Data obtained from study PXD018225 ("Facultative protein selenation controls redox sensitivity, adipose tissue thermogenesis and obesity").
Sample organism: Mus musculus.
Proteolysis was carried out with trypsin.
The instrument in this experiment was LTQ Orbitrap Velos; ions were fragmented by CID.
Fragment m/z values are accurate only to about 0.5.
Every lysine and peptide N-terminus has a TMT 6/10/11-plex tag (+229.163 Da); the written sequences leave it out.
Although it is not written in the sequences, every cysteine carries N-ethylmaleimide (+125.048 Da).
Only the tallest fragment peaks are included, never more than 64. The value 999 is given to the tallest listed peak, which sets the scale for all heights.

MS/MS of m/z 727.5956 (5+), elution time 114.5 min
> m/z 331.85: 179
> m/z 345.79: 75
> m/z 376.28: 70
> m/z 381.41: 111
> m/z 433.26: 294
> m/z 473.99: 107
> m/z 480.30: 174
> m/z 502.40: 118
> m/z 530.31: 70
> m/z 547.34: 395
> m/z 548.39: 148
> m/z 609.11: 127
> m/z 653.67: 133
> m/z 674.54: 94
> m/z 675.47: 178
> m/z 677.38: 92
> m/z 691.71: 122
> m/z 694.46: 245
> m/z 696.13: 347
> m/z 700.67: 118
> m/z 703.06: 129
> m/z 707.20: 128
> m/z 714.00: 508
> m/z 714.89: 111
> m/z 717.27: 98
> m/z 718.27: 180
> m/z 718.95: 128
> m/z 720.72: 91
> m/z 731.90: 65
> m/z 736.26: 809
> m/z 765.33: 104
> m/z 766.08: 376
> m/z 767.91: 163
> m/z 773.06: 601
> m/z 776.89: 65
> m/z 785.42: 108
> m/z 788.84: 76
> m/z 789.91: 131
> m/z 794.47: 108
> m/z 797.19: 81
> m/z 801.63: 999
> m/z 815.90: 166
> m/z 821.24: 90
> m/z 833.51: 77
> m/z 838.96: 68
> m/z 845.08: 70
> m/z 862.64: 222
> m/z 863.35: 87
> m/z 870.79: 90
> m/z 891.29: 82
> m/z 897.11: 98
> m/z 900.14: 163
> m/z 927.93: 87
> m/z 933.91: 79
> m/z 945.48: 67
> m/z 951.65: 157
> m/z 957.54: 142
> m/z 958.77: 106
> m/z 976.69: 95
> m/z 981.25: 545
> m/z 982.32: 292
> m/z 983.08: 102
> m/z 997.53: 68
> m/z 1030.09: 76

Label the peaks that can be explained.
m/z 376.28: y1
m/z 433.26: y2
m/z 547.34: y3
m/z 694.46: y4
m/z 765.33: y5
m/z 845.08: y22+++
m/z 480.30: b2
m/z 345.79: b4++
m/z 381.41: b5++
m/z 473.99: b7++
m/z 502.40: b8++
m/z 609.11: b10++
m/z 674.54: b11++
m/z 703.06: b12++
m/z 862.64: b15++
m/z 981.25: b27+++
m/z 1030.09: b28+++
m/z 530.31: y3-NH3
m/z 677.38: y4-NH3
m/z 548.39: y3 13C

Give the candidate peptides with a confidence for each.
IHPLAGQGVNMGFGDISSLVHHLSTAAFNGK
Match confidence: almost certain
Runners-up: none found

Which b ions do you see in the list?
b2, b4, b5, b7, b8, b10, b11, b12, b15, b27 and b28.

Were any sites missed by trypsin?
No.

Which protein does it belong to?
Ubiquinone biosynthesis monooxygenase COQ6, mitochondrial (Coq6, Q8R1S0), residues 379 to 409.

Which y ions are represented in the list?
y1, y2, y3, y4, y5 and y22.